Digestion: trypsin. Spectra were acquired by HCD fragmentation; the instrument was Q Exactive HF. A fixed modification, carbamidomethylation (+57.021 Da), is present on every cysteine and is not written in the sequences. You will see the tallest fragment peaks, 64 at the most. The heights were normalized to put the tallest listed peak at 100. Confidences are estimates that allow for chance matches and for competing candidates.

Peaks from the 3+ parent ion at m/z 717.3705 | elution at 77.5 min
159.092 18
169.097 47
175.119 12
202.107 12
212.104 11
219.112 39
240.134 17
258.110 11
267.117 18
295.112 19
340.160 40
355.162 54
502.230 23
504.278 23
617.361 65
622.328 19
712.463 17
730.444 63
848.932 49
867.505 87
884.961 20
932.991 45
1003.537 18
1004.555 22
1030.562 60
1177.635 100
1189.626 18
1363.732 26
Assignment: DGLPAADFSVFYHLISIER [0.99]
Mods: none
Calculated monoisotopic mass: 2149.0844 Da
Precursor mass error: +2.4 ppm
Bond coverage: 10 of 18
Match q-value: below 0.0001
Order taken from the database: D1-L3, P4-A5, A6-F8, S9-V10, S16-E18
Ion assignments:
159.092 18 n/a
169.097 47 int. PA
175.119 12 y1
202.107 12 n/a
212.104 11 n/a
219.112 39 n/a
240.134 17 int. PAA
258.110 11 int. AAD
267.117 18 n/a
295.112 19 n/a
340.160 40 n/a
355.162 54 int. PAAD
502.230 23 int. PAADF
504.278 23 y4
617.361 65 y5
622.328 19 y16 3+
712.463 17 n/a
730.444 63 y6
848.932 49 y14 2+
867.505 87 y7
884.961 20 n/a
932.991 45 y16 2+
1003.537 18 n/a
1004.555 22 n/a
1030.562 60 y8
1177.635 100 y9
1189.626 18 n/a
1363.732 26 y11